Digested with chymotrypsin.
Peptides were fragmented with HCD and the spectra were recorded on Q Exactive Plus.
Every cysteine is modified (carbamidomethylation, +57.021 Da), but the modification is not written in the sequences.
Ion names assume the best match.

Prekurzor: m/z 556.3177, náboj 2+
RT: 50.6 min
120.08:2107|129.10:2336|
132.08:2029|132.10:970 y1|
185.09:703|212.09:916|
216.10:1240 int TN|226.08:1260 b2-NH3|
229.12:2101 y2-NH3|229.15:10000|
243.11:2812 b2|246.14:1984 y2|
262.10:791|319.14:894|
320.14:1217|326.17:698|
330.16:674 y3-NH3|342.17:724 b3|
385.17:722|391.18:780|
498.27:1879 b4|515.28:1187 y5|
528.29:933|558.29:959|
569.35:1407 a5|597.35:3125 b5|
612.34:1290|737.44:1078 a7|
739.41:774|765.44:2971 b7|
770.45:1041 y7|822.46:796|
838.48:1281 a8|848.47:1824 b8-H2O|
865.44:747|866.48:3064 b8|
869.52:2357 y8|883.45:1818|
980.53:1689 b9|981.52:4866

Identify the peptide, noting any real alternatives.
NQVRVPATNL
Match probability: 0.90